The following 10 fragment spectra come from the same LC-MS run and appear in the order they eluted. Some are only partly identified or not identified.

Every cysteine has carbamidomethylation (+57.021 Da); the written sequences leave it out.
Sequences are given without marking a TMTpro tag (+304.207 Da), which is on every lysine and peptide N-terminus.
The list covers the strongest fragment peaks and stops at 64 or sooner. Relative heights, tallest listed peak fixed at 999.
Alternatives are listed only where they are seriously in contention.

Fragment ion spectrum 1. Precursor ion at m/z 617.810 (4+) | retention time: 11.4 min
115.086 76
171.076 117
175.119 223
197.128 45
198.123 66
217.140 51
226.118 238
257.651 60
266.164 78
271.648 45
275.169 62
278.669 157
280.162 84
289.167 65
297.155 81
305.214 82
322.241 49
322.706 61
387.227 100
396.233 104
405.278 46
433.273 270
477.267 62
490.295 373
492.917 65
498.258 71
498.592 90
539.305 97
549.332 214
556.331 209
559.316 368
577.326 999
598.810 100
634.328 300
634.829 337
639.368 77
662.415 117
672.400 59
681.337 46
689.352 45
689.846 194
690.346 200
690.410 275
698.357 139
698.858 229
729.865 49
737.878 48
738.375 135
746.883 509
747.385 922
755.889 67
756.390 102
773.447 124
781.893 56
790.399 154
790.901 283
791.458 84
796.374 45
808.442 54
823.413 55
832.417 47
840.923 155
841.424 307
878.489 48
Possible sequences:
1. QGSITSPQANEQSVT[+79.9663]PQRR (confidence 90%)
2. QGSITSPQANEQS[+79.9663]VTPQRR (confidence 5%)
Localization is not certain.
Formula: C92[13C]7H168N31[15N]2O38P
Calculated monoisotopic mass: 2467.2141 Da
Intensity explained: 68%
Bonds covered: 8 of 18
From protein: Serine/arginine repetitive matrix protein 2 (SRRM2, Q9UQ35)
Residues the ladder does not order: P7-T15, P16-R18
Fragment annotation (top candidate):
* 175.12 = y1
* 556.33 = y4
* 278.67 = y4^2+
* 433.27 = b1
* 490.30 = b2
* 577.33 = b3
* 690.41 = b4
* 791.46 = b5
* 878.49 = b6
* 539.31 = y4-NH3
* 639.37 = y5-H3PO4
* 477.27 = y8-H3PO4^2+
* 598.81 = y10-H3PO4^2+
* 634.33 = y11-H3PO4^2+
* 698.36 = y12-H3PO4^2+
* 746.88 = y13-H3PO4^2+
* 790.40 = y14-H3PO4^2+
* 840.92 = y15-H3PO4^2+
* 559.32 = b3-H2O
* 672.40 = b4-H2O
* 773.45 = b5-H2O
* 405.28 = a1
* 549.33 = a3
* 662.42 = a4
* 823.41 = prec^3+
* 198.12 = int. PQ-CO
* 226.12 = int. PQ
* 297.16 = int. PQA
* 305.21 = whole tag
* 634.83 = y11-H3PO4^2+ isotope
* 698.86 = y12-H3PO4^2+ isotope
* 790.90 = y14-H3PO4^2+ isotope
* 841.42 = y15-H3PO4^2+ isotope

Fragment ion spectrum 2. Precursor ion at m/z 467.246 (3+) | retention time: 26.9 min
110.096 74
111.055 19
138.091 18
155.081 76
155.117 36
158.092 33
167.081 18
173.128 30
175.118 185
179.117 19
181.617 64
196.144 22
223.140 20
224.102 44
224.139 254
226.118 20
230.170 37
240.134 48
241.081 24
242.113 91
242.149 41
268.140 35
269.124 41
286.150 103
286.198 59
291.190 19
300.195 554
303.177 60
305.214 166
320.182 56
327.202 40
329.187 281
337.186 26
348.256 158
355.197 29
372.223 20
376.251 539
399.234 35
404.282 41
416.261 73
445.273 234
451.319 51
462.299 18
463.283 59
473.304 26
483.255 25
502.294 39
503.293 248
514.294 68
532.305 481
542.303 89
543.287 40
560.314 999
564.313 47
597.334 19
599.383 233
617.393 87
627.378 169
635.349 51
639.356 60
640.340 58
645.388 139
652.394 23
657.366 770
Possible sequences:
1. ASS[+79.9663]LPGSLQR (confidence 90%)
2. AS[+79.9663]SLPGSLQR (confidence 10%)
Localization is not certain.
Formula: C50[13C]7H100N15[15N]2O21P
Calculated monoisotopic mass: 1398.7193 Da
Intensity explained: 69%
Bonds covered: 8 of 9
From protein: CLIP-associating protein 2 (CLASP2, O75122)
Residues the ladder does not order: S3-L4
Fragment annotation (top candidate):
* 175.12 = y1
* 303.18 = y2
* 416.26 = y3
* 503.29 = y4
* 560.31 = y5
* 657.37 = y6
* 329.19 = y6^2+
* 376.25 = b1
* 463.28 = b2
* 158.09 = y1-NH3
* 286.15 = y2-NH3
* 399.23 = y3-NH3
* 542.30 = y5-H2O
* 543.29 = y5-NH3
* 639.36 = y6-H2O
* 640.34 = y6-NH3
* 320.18 = y6-H2O^2+
* 445.27 = b2-H2O
* 532.31 = b3-H3PO4
* 645.39 = b4-H3PO4
* 348.26 = a1
* 155.08 = int. PG
* 224.10 = int. PGS-H2O
* 242.11 = int. PGS
* 242.15 = int. LQ
* 355.20 = int. LPGS
* 483.26 = int. PGSLQ
* 305.21 = whole tag

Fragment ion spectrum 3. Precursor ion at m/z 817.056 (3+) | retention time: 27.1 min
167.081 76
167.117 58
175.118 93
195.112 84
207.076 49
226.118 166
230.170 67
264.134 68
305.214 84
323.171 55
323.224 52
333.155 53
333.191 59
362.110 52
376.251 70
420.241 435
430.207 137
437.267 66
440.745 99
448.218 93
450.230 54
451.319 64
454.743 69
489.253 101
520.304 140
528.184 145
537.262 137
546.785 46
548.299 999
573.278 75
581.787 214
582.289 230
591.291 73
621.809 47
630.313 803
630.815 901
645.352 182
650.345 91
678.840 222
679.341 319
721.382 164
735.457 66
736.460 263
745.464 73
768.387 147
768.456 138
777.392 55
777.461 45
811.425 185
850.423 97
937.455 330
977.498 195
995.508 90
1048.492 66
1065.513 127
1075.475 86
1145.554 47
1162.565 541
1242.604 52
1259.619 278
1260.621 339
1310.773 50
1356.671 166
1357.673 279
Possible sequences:
1. DQPPS[+79.9663]PSPPPQSEALSSTSR (confidence 98%)
Formula: C94[13C]7H163N26[15N]2O40P
Calculated monoisotopic mass: 2448.1495 Da
Intensity explained: 74%
Bonds covered: 14 of 19
From protein: Vacuolar fusion protein MON1 homolog B (MON1B, Q7L1V2)
Residues the ladder does not order: P4-S7, S17-S19
Fragment annotation:
* 175.12 = y1
* 450.23 = y4
* 537.26 = y5
* 650.35 = y6
* 721.38 = y7
* 850.42 = y8
* 937.46 = y9
* 1065.51 = y10
* 1162.57 = y11
* 581.79 = y11^2+
* 1259.62 = y12
* 630.31 = y12^2+
* 1356.67 = y13
* 678.84 = y13^2+
* 420.24 = b1
* 548.30 = b2
* 645.35 = b3
* 1048.49 = y10-NH3
* 573.28 = y11-NH3^2+
* 1242.60 = y12-NH3
* 811.43 = b5-H3PO4
* 995.51 = b7-H3PO4
* 1075.48 = b7-H2O
* 520.30 = a2
* 167.12 = int. PP-CO
* 195.11 = int. PP
* 226.12 = int. QP
* 323.17 = int. QPP
* 362.11 = int. PPS[+79.9663]
* 305.21 = whole tag
* 582.29 = y11^2+ isotope
* 630.82 = y12^2+ isotope
* 679.34 = y13^2+ isotope
* 1260.62 = y12 isotope

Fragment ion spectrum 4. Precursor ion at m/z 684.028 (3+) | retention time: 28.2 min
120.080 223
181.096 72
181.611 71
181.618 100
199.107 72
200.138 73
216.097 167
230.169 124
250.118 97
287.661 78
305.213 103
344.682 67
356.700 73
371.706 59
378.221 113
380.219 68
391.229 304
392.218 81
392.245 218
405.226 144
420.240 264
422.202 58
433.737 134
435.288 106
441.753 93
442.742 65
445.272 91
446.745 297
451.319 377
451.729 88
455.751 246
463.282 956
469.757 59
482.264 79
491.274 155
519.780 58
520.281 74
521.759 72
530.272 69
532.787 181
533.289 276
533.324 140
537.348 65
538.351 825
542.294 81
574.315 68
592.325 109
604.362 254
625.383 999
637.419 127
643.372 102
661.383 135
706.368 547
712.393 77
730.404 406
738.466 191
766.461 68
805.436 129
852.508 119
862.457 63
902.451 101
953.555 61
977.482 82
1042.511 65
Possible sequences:
1. SAPTS[+79.9663]PTATNISSK (confidence 95%)
Formula: C72[13C]14H147N18[15N]4O32P
Calculated monoisotopic mass: 2049.0640 Da
Intensity explained: 46%
Bonds covered: 9 of 13
From protein: Inactive tyrosine-protein kinase PEAK1 (PEAK1, Q9H792)
Residues the ladder does not order: P3-T4, S5-A8
Fragment annotation:
* 451.32 = y1
* 538.35 = y2
* 625.38 = y3
* 738.47 = y4
* 852.51 = y5
* 953.56 = y6
* 392.25 = b1
* 463.28 = b2
* 661.38 = b4
* 445.27 = b2-H2O
* 643.37 = b4-H2O
* 730.40 = b5-H3PO4
* 435.29 = a2
* 181.10 = int. PT-H2O
* 199.11 = int. PT
* 216.10 = int. TN
* 305.21 = whole tag

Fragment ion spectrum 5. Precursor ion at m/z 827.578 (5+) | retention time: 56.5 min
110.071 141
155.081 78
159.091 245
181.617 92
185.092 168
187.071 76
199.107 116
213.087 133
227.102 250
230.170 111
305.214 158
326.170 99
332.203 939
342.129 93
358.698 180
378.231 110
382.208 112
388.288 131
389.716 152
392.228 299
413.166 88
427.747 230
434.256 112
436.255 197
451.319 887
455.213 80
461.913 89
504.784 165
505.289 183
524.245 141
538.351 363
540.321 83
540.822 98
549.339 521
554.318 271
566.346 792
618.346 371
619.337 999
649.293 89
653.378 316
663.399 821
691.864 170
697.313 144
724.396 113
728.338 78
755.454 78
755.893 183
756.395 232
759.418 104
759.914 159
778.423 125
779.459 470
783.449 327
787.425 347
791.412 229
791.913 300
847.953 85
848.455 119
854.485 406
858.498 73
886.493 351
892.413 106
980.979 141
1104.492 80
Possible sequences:
1. MLPHAPGVQM[+15.9949]QAIPEDAVHEDS[+79.9663]GDEDGEDPDK (confidence 90%)
Formula: C158[13C]14H268N41[15N]4O66PS2
Calculated monoisotopic mass: 4132.8528 Da
Intensity explained: 64%
Bonds covered: 15 of 31
From protein: Histone deacetylase 2 (HDAC2, Q92769)
Residues the ladder does not order: P3-H4, P6-G7, P14-E28
Fragment annotation:
* 451.32 = y1
* 566.35 = y2
* 663.40 = y3
* 332.20 = y3^2+
* 778.42 = y4
* 389.72 = y4^2+
* 436.26 = b1
* 549.34 = b2
* 783.45 = b4
* 392.23 = b4^2+
* 854.49 = b5
* 427.75 = b5^2+
* 504.78 = b7^2+
* 554.32 = b8^2+
* 618.35 = b9^2+
* 691.86 = b10^2+
* 755.89 = b11^2+
* 791.41 = b12^2+
* 847.95 = b13^2+
* 755.45 = a4
* 155.08 = int. PG
* 185.09 = int. DP-CO
* 187.07 = int. DA
* 199.11 = int. PE-CO
* 213.09 = int. DP
* 227.10 = int. PE
* 342.13 = int. PED
* 382.21 = int. PGVQ
* 413.17 = int. PEDA
* 455.21 = int. IPED
* 649.29 = int. PEDAVH
* 110.07 = Imm-H
* 305.21 = whole tag
* 505.29 = b7^2+ isotope
* 756.40 = b11^2+ isotope
* 791.91 = b12^2+ isotope
* 848.46 = b13^2+ isotope

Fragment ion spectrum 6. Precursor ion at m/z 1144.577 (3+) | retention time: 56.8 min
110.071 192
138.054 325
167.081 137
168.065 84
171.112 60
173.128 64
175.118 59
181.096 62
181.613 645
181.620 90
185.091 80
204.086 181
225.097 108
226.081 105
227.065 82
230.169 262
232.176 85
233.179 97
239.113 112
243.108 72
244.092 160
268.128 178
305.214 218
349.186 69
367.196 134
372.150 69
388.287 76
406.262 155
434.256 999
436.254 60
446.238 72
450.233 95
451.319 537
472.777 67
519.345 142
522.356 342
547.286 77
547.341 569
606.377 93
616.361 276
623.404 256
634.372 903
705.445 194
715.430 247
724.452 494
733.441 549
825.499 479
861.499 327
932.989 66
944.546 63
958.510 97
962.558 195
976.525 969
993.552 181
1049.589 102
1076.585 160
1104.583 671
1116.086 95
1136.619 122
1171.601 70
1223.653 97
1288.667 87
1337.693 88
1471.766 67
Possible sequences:
1. ELSVQDQPSLS[+79.9663]PTSLQNSSSHTTTAK (confidence 55%)
2. ELSVQDQPSLSPTS[+79.9663]LQNSSSHTTTAK (confidence 25%)
3. ELSVQDQPSLSPT[+79.9663]SLQNSSSHTTTAK (confidence 15%)
Localization is not certain.
From protein: CCR4-NOT transcription complex subunit 4 (CNOT4, O95628)
Fragment annotation (top candidate):
* 451.32 = y1
* 522.36 = y2
* 623.40 = y3
* 724.45 = y4
* 825.50 = y5
* 962.56 = y6
* 1049.59 = y7
* 1136.62 = y8
* 1223.65 = y9
* 1337.69 = y10
* 434.26 = b1
* 547.34 = b2
* 634.37 = b3
* 733.44 = b4
* 861.50 = b5
* 976.53 = b6
* 1104.58 = b7
* 1288.67 = b9
* 944.55 = y6-H2O
* 472.78 = y6-H2O^2+
* 616.36 = b3-H2O
* 715.43 = b4-H2O
* 958.51 = b6-H2O
* 406.26 = a1
* 519.35 = a2
* 606.38 = a3
* 705.45 = a4
* 1076.59 = a7
* 167.08 = int. PS-H2O
* 185.09 = int. PS
* 225.10 = int. SH
* 239.11 = int. HT
* 243.11 = int. QN
* 244.09 = int. QD
* 372.15 = int. QDQ
* 110.07 = Imm-H
* 305.21 = whole tag

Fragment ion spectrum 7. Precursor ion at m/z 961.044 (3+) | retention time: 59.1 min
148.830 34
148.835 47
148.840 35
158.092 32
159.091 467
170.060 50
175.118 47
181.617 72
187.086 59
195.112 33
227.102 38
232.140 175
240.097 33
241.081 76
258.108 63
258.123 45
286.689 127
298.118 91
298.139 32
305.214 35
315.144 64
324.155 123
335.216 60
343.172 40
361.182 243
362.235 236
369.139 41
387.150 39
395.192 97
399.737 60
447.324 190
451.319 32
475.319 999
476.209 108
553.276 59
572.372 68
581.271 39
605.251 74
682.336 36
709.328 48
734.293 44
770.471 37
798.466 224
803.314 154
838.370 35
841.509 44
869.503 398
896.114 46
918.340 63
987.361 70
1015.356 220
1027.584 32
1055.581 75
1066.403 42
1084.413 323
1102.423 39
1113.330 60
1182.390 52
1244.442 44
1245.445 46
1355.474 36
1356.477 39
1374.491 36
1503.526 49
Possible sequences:
1. GLPPEAWQEECPS[+79.9663]DS[+79.9663]EEDEGR (confidence 99%)
Formula: C107[13C]7H172N28[15N]2O51P2S
Calculated monoisotopic mass: 2880.1159 Da
Intensity explained: 70%
Bonds covered: 12 of 20
From protein: Furin (FURIN, P09958)
Residues the ladder does not order: P4-E5, Q8-S15
Fragment annotation:
* 175.12 = y1
* 232.14 = y2
* 361.18 = y3
* 476.21 = y4
* 605.25 = y5
* 734.29 = y6
* 362.24 = b1
* 475.32 = b2
* 572.37 = b3
* 798.47 = b5
* 869.50 = b6
* 1055.58 = b7
* 158.09 = y1-NH3
* 343.17 = y3-H2O
* 803.31 = y7-H3PO4
* 918.34 = y8-H3PO4
* 1182.39 = y10-H3PO4
* 447.32 = a2
* 770.47 = a5
* 841.51 = a6
* 1027.58 = a7
* 195.11 = int. PP
* 227.10 = int. PE
* 240.10 = int. QE-H2O
* 258.11 = int. QE
* 258.12 = int. AW
* 298.14 = int. PEA
* 315.14 = int. WQ
* 324.16 = int. PPE
* 369.14 = int. QEE-H2O
* 387.15 = int. QEE
* 395.19 = int. PPEA
* 581.27 = int. PPEAW
* 709.33 = int. PPEAWQ
* 159.09 = Imm-W
* 305.21 = whole tag

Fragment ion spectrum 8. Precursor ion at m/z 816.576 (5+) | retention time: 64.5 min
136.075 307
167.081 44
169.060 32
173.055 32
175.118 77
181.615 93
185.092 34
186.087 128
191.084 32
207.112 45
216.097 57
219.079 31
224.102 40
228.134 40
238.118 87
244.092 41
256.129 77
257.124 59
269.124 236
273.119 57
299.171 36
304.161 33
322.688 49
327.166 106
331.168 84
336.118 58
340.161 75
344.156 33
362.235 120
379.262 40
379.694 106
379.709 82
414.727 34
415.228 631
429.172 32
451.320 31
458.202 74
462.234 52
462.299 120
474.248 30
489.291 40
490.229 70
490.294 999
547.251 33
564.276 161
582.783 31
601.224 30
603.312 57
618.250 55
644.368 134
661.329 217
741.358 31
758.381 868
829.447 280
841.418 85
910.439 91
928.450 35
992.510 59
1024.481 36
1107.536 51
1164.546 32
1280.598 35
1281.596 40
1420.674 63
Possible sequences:
1. GQPGNAYDGAGQPSAAYLSMSQGAVANANST[+79.9663]PPPYER (confidence 75%)
2. GQPGNAYDGAGQPSAAYLSMSQGAVANANS[+79.9663]TPPPYER (confidence 10%)
Localization is not certain.
From protein: RNA-binding protein 14 (RBM14, Q96PK6)
Fragment annotation (top candidate):
* 175.12 = y1
* 304.16 = y2
* 564.28 = y4
* 661.33 = y5
* 331.17 = y5^2+
* 758.38 = y6
* 379.69 = y6^2+
* 362.24 = b1
* 490.29 = b2
* 644.37 = b4
* 829.45 = b6
* 992.51 = b7
* 1107.54 = b8
* 1420.67 = b12
* 547.25 = y4-NH3
* 741.36 = y6-NH3
* 841.42 = y7-H3PO4
* 928.45 = y8-H3PO4
* 462.30 = a2
* 167.08 = int. PS-H2O
* 173.06 = int. DG
* 185.09 = int. PS
* 186.09 = int. NA
* 191.08 = int. SM-CO
* 216.10 = int. SQ
* 219.08 = int. SM
* 228.13 = int. GAV
* 238.12 = int. PSA-H2O
* 244.09 = int. DGA
* 256.13 = int. PSA
* 257.12 = int. AGQ
* 269.12 = int. PGN
* 273.12 = int. SQG
* 299.17 = int. GAVA
* 327.17 = int. PSAA
* 336.12 = int. YDG
* 340.16 = int. PGNA
* 344.16 = int. SQGA
* 490.23 = int. PSAAY
* 603.31 = int. PSAAYL
* 618.25 = int. PGNAYD
* 136.08 = Imm-Y

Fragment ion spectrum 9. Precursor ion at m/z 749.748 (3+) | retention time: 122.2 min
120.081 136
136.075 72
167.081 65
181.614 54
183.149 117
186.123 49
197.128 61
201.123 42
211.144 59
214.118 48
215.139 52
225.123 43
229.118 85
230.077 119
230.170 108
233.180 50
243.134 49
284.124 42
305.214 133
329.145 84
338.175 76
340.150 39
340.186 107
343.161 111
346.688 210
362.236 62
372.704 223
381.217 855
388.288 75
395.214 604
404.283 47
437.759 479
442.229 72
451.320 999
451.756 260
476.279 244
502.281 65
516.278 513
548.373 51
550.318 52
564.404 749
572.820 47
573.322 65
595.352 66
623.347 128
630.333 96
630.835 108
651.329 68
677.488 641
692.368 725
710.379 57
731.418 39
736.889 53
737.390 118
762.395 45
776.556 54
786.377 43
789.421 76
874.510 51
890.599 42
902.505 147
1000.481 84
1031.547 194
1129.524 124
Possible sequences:
1. GNFS[+79.9663]PLELDNVLLK (confidence 99%)
Formula: C87[13C]14H166N19[15N]4O31P
Calculated monoisotopic mass: 2246.2209 Da
Intensity explained: 54%
Bonds covered: 10 of 13
From protein: Rho GTPase-activating protein 29 (ARHGAP29, Q52LW3)
Residues the ladder does not order: S4-L6, L8-D9
Fragment annotation:
* 451.32 = y1
* 564.40 = y2
* 677.49 = y3
* 776.56 = y4
* 890.60 = y5
* 362.24 = b1
* 476.28 = b2
* 623.35 = b3
* 1000.48 = b6
* 1129.52 = b7
* 692.37 = b4-H3PO4
* 789.42 = b5-H3PO4
* 902.51 = b6-H3PO4
* 1031.55 = b7-H3PO4
* 595.35 = a3
* 183.15 = int. PL-CO
* 186.12 = int. NV-CO
* 201.12 = int. LD-CO
* 211.14 = int. PL
* 214.12 = int. NV
* 215.14 = int. LE-CO
* 225.12 = int. LE-H2O
* 229.12 = int. LD
* 230.08 = int. DN
* 243.13 = int. LE
* 329.15 = int. DNV
* 340.19 = int. PLE
* 343.16 = int. LDN
* 442.23 = int. LDNV
* 120.08 = Imm-F
* 305.21 = whole tag

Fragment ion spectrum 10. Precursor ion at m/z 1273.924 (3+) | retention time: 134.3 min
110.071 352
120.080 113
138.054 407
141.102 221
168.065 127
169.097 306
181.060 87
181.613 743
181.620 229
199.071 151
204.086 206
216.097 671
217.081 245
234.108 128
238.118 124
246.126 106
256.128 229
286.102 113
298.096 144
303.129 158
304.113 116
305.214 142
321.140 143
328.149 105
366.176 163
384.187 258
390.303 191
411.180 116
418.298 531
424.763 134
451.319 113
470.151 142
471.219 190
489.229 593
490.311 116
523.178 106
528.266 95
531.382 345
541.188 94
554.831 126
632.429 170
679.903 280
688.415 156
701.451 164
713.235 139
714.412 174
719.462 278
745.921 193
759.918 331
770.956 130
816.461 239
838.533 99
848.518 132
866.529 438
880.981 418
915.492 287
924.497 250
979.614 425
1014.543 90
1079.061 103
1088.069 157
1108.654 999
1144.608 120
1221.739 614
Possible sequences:
1. LITSFLELHCLES[+79.9663]PTELSQSSDSEAGDPASQS (confidence 40%)
2. LITSFLELHCLESPTELSQSSDS[+79.9663]EAGDPASQS (confidence 15%)
3. LITSFLELHCLESPTELSQSS[+79.9663]DSEAGDPASQS (confidence 15%)
4. LITSFLELHCLESPTELSQS[+79.9663]SDSEAGDPASQS (confidence 15%)
Localization is not certain.
From protein: Cytochrome b-245 chaperone 1 (CYBC1, Q9BQA9)
Fragment annotation (top candidate):
* 234.11 = y2
* 321.14 = y3
* 489.23 = y5
* 418.30 = b1
* 531.38 = b2
* 632.43 = b3
* 719.46 = b4
* 866.53 = b5
* 979.61 = b6
* 1108.65 = b7
* 1221.74 = b8
* 679.90 = b9^2+
* 759.92 = b10^2+
* 816.46 = b11^2+
* 880.98 = b12^2+
* 216.10 = y2-H2O
* 217.08 = y2-NH3
* 303.13 = y3-H2O
* 304.11 = y3-NH3
* 471.22 = y5-H2O
* 701.45 = b4-H2O
* 848.52 = b5-H2O
* 915.49 = b13-H3PO4^2+
* 1014.54 = b15-H3PO4^2+
* 1079.06 = b16-H3PO4^2+
* 390.30 = a1
* 838.53 = a5
* 141.10 = int. PA-CO
* 169.10 = int. PA
* 238.12 = int. PAS-H2O
* 256.13 = int. PAS
* 298.10 = int. HC
* 328.15 = int. PTE
* 384.19 = int. PASQ
* 411.18 = int. LHC
* 528.27 = int. PTELS
* 110.07 = Imm-H
* 120.08 = Imm-F
* 305.21 = whole tag

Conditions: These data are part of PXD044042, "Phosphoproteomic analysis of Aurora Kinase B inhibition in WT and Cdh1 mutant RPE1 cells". Sample organism: Homo sapiens. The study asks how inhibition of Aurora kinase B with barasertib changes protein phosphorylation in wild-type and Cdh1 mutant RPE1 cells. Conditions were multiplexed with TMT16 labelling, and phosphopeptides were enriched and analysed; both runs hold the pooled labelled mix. Sample conditions: strain: RPE1; material: cells; tmt mix: wild type and Cdh1 mutant, barasertib and untreated. Proteins were cut into peptides with trypsin. Fragment spectra were generated by HCD and measured on Orbitrap Eclipse.